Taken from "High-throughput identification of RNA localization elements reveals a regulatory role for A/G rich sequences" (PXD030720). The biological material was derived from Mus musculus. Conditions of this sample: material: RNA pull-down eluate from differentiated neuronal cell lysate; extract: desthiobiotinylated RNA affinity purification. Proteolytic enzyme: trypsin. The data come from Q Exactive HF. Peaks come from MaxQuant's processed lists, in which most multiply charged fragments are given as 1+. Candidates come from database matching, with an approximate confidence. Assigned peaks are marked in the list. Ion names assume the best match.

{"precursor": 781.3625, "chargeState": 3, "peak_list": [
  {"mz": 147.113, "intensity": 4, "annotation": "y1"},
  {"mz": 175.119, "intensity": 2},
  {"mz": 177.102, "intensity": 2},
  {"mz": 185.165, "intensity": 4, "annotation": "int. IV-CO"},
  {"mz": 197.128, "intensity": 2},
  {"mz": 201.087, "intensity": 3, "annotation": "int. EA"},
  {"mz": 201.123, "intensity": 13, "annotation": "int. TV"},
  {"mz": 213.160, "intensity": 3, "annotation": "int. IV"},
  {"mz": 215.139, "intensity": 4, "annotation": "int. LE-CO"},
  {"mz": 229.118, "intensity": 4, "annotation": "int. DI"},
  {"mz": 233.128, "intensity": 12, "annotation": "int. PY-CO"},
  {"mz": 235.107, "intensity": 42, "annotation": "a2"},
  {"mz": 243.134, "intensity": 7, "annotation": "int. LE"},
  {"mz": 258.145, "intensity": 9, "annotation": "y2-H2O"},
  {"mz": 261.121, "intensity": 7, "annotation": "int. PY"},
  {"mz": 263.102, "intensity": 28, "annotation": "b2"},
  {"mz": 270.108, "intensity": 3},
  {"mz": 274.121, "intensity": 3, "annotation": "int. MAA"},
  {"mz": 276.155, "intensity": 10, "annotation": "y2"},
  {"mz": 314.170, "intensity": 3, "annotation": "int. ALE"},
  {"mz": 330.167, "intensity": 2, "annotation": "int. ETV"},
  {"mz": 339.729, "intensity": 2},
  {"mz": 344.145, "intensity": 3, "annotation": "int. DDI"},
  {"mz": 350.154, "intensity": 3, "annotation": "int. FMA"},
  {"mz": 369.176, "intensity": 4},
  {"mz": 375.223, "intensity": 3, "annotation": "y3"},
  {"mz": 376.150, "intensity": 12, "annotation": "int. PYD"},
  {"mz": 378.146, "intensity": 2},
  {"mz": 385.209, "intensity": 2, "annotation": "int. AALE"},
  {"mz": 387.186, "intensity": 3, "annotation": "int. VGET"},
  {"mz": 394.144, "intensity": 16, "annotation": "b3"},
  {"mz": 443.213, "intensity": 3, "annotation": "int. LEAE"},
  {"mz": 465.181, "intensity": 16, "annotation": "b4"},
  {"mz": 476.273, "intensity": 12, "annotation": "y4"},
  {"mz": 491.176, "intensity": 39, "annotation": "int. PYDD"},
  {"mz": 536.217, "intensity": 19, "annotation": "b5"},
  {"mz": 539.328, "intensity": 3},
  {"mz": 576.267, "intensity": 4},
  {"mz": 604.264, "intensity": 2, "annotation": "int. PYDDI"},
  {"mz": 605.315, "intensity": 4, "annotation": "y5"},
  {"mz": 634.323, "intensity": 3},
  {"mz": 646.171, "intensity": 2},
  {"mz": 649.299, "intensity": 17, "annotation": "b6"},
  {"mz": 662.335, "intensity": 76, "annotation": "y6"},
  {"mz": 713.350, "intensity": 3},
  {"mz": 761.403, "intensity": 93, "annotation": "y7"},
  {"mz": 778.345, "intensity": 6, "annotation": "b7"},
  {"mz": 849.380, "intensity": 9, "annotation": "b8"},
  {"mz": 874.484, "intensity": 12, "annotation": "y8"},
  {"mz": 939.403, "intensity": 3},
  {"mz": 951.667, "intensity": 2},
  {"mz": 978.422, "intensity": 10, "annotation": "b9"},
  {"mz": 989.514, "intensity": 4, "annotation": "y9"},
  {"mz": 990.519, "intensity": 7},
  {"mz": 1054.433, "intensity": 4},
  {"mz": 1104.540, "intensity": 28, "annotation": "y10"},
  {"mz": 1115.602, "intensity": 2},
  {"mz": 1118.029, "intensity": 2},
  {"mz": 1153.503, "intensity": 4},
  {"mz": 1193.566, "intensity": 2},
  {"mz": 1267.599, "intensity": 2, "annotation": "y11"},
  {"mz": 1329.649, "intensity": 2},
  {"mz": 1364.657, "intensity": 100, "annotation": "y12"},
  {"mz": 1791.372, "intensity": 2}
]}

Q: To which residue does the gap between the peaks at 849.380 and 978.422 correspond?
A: The residue mass of glutamate (E) is 129.043, which matches the gap of 129.042.

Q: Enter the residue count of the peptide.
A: 21 residues.

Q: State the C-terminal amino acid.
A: Lysine [K].

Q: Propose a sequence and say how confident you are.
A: DFMAALEAEPYDDIVGETVEK - 99%

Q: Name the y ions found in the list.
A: y1, y2, y3, y4, y5, y6, y7, y8, y9, y10, y11 and y12.

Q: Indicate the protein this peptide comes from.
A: Microtubule-associated protein 4 (Map4, P27546), residues 24 to 44.